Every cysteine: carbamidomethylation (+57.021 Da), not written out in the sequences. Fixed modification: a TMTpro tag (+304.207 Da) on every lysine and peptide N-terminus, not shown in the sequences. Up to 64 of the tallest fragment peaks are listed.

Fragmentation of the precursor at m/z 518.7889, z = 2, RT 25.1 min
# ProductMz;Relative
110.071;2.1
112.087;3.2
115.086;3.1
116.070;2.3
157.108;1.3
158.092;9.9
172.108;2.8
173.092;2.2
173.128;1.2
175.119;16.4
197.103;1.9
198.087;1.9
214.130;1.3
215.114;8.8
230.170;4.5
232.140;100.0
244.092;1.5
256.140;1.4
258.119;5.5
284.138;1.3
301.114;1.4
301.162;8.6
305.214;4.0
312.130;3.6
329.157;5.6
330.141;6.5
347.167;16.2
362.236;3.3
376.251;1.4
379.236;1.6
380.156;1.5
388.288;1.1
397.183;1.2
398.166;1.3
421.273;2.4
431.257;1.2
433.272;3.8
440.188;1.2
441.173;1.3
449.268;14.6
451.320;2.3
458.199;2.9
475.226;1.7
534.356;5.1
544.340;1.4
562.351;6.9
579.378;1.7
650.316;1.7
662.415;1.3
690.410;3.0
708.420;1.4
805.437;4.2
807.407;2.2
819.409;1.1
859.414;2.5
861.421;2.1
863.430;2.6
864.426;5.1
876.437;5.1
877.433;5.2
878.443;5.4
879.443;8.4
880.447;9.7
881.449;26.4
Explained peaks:
- y1 +R, 175.119
- y2 +G, 232.140
- y3 +N(deam), 347.167
- y4 +Q, 475.226
- b1 +G, 362.236
- b2 +S, 449.268
- b3 +I, 562.351
- b4 +Q, 690.410
- b5 +N(deam), 805.437
- y1-18, 157.108
- y1-17, 158.092
- y2-18, 214.130
- y2-17, 215.114
- y3-18, 329.157
- y3-17, 330.141
- y4-17, 458.199
- b2-18, 431.257
- b3-18, 544.340
- a2, 421.273
- a3, 534.356
- a4, 662.415
- internal QN(deam), 244.092
- internal QN(deam)G, 301.114
- Imm-R-17, 112.087
- intact tag, 305.214
Best candidate: GSIQN(deam)GR
Conf.: uncertain, 50%
Other contenders: GSLQN(deam)GR (uncertain, 50%)
Measured neutral mass: 1035.563 Da

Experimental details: Species: Mus musculus. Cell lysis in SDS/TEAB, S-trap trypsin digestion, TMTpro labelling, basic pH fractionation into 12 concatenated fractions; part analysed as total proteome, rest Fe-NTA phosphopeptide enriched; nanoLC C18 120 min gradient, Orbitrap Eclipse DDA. Sample conditions: material: chondrocytes; extract: total protein (unenriched); fraction: 05. The proteins had been digested by trypsin.